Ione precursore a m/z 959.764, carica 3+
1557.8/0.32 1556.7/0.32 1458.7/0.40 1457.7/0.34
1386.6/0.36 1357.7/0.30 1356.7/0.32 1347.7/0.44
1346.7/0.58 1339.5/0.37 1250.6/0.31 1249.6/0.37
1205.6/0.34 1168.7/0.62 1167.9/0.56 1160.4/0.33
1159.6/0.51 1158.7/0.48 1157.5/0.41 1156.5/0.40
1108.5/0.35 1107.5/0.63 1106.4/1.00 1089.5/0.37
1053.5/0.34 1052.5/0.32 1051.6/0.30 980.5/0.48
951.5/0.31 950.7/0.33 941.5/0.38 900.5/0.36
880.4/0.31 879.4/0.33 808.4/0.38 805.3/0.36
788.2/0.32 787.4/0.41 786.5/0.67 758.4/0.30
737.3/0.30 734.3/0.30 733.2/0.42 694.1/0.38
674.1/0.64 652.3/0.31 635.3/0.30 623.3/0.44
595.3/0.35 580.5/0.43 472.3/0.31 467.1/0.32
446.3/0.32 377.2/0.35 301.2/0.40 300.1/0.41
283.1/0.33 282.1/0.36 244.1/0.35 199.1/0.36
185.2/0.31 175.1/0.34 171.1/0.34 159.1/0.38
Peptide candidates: {"TC[Carbamidomethyl]DIKDPSQN[Deamidated]INWVVPEGGGGPAYNGM": "30%", "TC[Carbamidomethyl]DIKDPSQ[Deamidated]NINWVVPEGGGGPAYNGM": "20%", "TC[Carbamidomethyl]DIKDPSQNIN[Deamidated]WVVPEGGGGPAYNGM": "20%"}
Fragment matches under the best match: y6 (652.3); y12 (1106.4); y13 (1205.6); b3 (377.2); b6 (733.2); y6-NH3 (635.3); y9-H2O (805.3); imm(W) (159.1); y12 iso1 (1107.5)

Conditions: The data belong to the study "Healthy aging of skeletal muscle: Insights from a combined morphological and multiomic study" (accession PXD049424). organism=Homo sapiens. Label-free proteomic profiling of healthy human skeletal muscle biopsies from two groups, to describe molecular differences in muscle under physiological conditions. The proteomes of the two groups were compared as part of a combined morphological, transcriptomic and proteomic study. Sample conditions: material: skeletal muscle biopsy; clinical group: healthy (no neuromuscular disorder); extract: whole tissue protein lysate, tryptic digest. The proteins were cleaved with trypsin. Peptides were fragmented with HCD and the spectra were recorded on Orbitrap Fusion Lumos. Low-resolution MS/MS; allow 0.5 m/z on fragment masses.